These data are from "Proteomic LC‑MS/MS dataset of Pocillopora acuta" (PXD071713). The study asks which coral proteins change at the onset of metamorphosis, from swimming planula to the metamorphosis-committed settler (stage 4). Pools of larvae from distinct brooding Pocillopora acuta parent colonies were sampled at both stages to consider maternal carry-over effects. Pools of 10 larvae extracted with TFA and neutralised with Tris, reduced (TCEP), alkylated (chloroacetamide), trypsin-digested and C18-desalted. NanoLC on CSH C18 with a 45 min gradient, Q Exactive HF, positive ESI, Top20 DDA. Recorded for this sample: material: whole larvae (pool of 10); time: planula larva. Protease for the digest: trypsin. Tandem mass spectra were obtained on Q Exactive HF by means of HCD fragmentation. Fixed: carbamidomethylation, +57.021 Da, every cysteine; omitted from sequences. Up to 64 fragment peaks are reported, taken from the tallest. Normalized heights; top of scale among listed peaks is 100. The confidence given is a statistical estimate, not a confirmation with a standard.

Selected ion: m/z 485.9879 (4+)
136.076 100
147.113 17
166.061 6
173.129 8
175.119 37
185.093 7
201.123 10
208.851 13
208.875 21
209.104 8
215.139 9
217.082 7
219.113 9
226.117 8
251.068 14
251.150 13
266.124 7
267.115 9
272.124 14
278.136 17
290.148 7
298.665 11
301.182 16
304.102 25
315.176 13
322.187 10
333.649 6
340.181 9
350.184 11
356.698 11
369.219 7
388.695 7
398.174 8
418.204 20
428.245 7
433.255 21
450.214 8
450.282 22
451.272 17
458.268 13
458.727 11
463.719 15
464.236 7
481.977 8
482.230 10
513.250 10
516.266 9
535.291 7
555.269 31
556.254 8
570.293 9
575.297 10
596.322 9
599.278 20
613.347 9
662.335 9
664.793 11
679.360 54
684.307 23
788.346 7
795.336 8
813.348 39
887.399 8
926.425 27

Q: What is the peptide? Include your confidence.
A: {"KLAHYMGDVLEEHQDR": "near certain, 99%"}

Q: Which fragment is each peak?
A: 136.076 [immonium Y], 813.348 [y6], 175.119 [y1], 555.269 [y4], 926.425 [y7], 684.307 [y5], 450.282 [b4], 433.255 [b4-NH3], 599.278 [y10²⁺], 418.204 [y3], 278.136 [y4²⁺], 463.719 [y7²⁺], 272.124 [internal GDV], 458.727 [b8²⁺], 664.793 [y11²⁺], 298.665 [b5-NH3²⁺], 322.187 [internal LAH], 513.250 [y8²⁺], 596.322 [b5-NH3], 613.347 [b5], 398.174 [y6-H2O²⁺], 795.336 [y6-H2O], 450.214 [b8-NH3²⁺], 209.104 [internal AH], 266.124 [internal HQ], 290.148 [y2], 333.649 [y5-H2O²⁺]